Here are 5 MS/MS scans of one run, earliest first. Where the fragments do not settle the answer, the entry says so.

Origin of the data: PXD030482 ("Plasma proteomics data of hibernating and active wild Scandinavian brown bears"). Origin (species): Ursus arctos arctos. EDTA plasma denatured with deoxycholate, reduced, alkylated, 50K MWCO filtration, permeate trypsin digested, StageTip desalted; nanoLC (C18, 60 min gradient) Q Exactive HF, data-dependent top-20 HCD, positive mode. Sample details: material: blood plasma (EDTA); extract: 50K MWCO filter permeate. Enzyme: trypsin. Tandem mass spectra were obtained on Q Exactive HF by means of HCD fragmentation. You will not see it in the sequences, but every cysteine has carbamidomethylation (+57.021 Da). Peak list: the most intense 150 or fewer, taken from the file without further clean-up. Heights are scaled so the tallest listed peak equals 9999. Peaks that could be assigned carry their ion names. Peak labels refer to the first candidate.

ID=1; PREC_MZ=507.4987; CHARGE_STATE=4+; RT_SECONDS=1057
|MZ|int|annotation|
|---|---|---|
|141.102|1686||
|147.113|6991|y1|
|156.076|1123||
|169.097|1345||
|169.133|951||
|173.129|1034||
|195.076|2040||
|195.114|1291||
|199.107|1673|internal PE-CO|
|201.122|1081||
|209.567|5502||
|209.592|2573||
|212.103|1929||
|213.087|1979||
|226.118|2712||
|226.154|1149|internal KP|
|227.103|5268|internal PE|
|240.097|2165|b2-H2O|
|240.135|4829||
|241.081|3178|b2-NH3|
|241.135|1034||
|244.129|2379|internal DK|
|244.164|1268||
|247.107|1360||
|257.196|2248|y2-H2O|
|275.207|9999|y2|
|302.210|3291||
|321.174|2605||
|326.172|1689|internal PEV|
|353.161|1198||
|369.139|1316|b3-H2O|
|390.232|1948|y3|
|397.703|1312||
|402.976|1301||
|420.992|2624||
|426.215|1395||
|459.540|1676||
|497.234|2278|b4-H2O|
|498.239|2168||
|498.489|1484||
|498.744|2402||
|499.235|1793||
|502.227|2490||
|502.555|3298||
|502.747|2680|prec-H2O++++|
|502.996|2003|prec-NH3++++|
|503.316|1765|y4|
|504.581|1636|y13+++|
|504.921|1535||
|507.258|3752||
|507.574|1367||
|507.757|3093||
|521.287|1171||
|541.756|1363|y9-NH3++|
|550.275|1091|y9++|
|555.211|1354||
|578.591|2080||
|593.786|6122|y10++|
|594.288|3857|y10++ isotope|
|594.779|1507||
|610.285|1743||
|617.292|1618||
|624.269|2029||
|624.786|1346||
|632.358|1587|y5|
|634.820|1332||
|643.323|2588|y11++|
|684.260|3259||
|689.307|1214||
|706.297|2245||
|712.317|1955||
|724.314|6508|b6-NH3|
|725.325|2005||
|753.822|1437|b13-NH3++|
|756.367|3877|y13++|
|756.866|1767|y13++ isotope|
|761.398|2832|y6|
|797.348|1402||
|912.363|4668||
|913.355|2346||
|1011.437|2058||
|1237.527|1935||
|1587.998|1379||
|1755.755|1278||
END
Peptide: QEEKPEVSSNHEEIDKK with an M+1 precursor
Match confidence: very high
Other possibilities: -
Order not fixed by the main ion series: Q1-K4, P5-E6, S9-H11

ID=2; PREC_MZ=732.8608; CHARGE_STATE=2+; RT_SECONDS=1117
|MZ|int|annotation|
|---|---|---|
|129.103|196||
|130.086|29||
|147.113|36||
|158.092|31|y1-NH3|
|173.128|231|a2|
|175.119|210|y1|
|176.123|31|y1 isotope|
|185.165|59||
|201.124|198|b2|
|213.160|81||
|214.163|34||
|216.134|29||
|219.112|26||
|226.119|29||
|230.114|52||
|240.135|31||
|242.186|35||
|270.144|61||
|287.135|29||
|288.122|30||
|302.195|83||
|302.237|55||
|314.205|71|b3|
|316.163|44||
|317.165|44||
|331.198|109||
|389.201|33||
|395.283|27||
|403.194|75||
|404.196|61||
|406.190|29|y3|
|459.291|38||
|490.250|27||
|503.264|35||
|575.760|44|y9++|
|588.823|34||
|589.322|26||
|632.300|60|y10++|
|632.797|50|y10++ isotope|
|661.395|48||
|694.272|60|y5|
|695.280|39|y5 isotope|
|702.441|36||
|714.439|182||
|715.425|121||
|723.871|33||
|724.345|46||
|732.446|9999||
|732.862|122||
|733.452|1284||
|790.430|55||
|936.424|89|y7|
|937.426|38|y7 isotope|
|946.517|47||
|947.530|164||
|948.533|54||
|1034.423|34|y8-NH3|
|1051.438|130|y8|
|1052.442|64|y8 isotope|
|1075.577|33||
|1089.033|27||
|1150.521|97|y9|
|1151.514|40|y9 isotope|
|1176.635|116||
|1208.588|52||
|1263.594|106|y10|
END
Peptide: TVLVDNKCQCAR with an M+1 precursor
Match confidence: very high
Other possibilities: -
Order not fixed by the main ion series: T1-V2, N6-K7, C8-Q9, C10-A11

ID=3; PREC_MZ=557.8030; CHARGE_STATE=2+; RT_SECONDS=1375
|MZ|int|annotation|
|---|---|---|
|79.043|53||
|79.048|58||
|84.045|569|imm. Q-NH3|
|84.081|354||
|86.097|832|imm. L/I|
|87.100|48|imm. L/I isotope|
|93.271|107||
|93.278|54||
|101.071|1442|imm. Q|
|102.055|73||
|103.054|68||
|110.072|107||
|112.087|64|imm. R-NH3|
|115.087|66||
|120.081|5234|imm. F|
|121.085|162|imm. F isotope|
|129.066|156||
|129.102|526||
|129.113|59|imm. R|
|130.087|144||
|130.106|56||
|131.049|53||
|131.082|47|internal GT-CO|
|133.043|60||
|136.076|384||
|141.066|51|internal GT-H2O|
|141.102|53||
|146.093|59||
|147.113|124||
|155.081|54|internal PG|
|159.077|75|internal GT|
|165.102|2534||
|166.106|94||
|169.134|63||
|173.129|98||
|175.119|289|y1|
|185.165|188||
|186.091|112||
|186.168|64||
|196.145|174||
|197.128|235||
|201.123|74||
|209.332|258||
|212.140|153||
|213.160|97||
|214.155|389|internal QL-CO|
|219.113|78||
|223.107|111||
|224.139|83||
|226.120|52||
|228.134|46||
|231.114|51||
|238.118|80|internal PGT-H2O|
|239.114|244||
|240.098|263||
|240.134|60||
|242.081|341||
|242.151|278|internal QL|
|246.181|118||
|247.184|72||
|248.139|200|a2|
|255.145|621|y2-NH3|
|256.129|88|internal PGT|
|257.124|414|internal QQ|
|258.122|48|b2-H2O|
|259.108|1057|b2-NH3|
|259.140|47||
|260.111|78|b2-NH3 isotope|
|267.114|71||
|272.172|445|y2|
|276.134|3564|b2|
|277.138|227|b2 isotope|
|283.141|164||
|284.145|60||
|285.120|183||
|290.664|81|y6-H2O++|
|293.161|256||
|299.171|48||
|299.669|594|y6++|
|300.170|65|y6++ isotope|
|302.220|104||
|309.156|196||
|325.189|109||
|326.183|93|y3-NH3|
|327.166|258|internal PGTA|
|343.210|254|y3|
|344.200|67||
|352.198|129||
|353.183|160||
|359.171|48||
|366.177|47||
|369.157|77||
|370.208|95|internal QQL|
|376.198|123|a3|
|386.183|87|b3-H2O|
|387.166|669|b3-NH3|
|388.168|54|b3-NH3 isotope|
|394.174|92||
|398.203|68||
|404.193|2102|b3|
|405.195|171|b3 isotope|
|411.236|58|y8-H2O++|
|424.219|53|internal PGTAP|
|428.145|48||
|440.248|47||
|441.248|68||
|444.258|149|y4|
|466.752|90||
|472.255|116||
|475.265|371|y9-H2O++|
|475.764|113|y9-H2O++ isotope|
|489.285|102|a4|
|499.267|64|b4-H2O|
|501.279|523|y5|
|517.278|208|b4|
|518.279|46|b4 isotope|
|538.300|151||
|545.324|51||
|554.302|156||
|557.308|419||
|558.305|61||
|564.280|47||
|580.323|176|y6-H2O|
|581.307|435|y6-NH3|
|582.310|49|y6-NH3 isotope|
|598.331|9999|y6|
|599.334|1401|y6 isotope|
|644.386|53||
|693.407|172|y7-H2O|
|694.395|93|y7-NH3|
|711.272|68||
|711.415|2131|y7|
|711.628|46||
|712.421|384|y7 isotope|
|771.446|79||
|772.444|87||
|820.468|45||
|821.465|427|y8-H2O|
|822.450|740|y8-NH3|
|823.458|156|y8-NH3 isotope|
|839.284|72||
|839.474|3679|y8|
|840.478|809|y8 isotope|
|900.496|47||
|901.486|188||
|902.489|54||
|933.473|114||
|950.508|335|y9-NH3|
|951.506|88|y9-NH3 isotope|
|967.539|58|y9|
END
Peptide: FQQLPGTAPR
Match confidence: very high
Other possibilities: -
Order not fixed by the main ion series: none

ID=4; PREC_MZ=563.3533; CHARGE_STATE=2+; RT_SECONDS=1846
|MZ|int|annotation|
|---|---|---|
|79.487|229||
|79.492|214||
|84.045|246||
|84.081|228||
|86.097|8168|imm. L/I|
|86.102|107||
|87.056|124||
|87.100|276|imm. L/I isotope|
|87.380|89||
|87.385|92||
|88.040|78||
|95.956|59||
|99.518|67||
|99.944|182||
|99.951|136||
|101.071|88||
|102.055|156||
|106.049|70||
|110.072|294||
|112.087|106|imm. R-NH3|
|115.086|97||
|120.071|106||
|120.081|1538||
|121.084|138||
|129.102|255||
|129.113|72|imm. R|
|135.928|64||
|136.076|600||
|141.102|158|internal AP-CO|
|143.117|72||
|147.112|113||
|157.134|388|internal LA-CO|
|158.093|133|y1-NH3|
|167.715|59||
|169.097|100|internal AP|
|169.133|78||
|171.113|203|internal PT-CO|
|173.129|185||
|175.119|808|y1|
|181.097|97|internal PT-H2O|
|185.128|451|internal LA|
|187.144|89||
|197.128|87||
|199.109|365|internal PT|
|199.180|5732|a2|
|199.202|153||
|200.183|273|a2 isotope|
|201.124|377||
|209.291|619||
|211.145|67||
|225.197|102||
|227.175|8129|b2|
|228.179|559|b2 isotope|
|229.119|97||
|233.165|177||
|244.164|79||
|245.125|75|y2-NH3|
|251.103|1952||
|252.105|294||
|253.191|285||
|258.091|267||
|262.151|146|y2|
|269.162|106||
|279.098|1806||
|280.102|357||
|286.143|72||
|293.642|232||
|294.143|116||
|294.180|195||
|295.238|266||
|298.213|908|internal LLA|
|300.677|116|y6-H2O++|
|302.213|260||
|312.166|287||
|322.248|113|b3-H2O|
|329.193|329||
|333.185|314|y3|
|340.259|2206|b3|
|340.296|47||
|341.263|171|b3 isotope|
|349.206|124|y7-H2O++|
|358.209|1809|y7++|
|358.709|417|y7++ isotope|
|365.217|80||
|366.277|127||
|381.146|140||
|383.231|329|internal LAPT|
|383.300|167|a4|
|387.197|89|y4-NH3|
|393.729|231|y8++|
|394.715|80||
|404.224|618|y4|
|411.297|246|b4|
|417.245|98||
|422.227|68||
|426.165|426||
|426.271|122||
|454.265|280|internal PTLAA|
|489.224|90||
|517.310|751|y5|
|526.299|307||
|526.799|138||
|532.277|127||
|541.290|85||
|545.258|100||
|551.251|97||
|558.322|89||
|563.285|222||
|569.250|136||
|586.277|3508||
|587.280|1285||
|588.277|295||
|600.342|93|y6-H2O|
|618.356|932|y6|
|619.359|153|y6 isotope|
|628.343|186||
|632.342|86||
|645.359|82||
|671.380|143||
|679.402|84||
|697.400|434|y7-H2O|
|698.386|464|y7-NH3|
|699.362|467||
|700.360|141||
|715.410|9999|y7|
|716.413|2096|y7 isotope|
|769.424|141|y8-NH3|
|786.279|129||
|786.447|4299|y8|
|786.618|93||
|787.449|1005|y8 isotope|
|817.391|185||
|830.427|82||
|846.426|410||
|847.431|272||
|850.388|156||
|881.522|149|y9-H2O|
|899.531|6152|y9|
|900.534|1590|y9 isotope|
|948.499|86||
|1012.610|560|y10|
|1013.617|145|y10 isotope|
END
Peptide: ILLAPTLAASR
Match confidence: very high
Other possibilities: -
Order not fixed by the main ion series: none

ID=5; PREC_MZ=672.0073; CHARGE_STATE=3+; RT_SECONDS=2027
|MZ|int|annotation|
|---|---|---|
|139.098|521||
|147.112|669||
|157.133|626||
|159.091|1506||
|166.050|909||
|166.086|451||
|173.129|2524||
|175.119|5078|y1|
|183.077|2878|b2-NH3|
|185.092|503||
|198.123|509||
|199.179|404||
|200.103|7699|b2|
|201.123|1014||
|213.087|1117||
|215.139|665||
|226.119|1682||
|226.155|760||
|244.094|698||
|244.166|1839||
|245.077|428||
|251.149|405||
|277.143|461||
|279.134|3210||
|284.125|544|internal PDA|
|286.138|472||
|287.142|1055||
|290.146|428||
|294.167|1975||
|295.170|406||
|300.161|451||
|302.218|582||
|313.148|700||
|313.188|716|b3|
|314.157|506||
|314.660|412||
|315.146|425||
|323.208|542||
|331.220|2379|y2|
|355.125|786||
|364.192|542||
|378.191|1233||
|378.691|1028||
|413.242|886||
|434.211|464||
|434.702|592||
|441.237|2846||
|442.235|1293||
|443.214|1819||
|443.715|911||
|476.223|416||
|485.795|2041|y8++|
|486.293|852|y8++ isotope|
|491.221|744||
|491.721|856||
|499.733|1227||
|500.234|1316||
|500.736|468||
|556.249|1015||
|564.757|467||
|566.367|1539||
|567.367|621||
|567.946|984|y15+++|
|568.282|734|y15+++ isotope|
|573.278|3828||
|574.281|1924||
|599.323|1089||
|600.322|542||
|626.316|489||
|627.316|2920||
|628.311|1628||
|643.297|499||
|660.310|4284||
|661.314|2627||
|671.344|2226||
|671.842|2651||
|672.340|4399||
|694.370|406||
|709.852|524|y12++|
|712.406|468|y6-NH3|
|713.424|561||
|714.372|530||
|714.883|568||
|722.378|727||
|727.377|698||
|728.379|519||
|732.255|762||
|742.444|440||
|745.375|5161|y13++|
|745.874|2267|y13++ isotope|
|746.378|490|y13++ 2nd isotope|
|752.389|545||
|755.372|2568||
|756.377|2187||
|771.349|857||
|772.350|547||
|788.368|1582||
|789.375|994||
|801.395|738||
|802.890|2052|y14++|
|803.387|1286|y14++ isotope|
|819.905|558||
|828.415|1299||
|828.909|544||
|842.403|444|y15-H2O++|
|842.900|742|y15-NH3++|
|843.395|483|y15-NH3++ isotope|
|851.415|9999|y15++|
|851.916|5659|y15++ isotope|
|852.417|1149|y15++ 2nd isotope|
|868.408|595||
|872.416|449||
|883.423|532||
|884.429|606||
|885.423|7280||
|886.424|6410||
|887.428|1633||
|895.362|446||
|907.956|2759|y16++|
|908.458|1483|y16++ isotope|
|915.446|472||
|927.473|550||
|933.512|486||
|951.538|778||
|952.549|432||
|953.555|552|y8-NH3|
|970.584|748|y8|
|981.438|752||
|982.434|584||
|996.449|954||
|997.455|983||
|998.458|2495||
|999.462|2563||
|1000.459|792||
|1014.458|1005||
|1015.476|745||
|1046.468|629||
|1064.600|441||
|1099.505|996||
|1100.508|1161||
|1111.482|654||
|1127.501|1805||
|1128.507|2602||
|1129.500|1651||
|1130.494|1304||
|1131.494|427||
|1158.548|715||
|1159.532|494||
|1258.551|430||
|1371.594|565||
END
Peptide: AQLPDAS[Formyl]SMDLQGLIDRR
Match confidence: very low
Other possibilities: AQLPDASS[Formyl]MDLQGLIDRR (very low)
The site of the modification is ambiguous.